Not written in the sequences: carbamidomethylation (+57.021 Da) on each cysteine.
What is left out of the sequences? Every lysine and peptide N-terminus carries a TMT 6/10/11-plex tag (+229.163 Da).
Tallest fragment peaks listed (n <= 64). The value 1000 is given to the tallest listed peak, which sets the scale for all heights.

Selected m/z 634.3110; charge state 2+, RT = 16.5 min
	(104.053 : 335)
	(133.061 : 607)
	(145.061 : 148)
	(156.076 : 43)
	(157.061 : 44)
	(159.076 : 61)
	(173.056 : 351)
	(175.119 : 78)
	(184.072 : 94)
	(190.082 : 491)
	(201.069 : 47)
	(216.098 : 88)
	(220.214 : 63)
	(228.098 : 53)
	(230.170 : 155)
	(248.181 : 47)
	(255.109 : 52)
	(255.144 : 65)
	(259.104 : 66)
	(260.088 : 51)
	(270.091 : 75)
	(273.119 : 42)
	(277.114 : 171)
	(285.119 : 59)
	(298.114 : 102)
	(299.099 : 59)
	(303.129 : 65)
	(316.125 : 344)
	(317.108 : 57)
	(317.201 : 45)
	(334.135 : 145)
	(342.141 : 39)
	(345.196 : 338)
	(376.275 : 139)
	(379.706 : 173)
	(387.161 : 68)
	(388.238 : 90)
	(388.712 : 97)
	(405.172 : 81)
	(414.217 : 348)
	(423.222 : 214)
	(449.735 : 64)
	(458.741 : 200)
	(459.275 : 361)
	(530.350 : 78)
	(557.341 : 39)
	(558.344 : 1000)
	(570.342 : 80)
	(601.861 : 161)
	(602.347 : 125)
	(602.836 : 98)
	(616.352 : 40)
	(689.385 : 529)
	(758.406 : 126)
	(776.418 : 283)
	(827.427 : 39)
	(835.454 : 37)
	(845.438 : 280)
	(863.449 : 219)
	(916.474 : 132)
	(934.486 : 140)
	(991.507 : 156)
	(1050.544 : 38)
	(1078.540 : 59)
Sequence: SAAVMSSAGSGN
Match confidence: secure
Alternative assignments: none
Modifications: only the fixed ones | Formula: C47[13C]4H87N14[15N]O20S | Theoretical neutral mass: 1266.6077 Da | Intensity explained: 69% | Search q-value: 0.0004 | Residues the ladder does not order: none
Peak identities: Imm-M = 104.053 | y1 = 133.061 | internal GS = 145.061 | internal SA = 159.076 | y2-NH3 = 173.056 | y2 = 190.082 | internal SAG = 216.098 | whole tag = 230.170 | y3-H2O = 259.104 | y3-NH3 = 260.088 | internal AGSG = 273.119 | y3 = 277.114 | internal SSAG = 303.129 | y4-H2O = 316.125 | y4-NH3 = 317.108 | b1 = 317.201 | y4 = 334.135 | y5-H2O = 387.161 | b2 = 388.238 | y5 = 405.172 | b3 = 459.275 | a4 = 530.350 | b4 = 558.344 | b5 = 689.385 | b6-H2O = 758.406 | b6 = 776.418 | a7 = 835.454 | b7-H2O = 845.438 | b7 = 863.449 | b8-H2O = 916.474 | b8 = 934.486 | b9 = 991.507 | a10 = 1050.544 | b10 = 1078.540

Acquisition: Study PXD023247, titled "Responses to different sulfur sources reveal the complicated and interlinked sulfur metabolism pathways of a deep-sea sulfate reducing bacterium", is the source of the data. Origin (species): Oceanidesulfovibrio marinus. Conditions of this sample: run type: fraction series; strain: CS1; material: cells. The peptides come from proteins digested with trypsin. Instrument: Q Exactive Plus (fragmentation by HCD).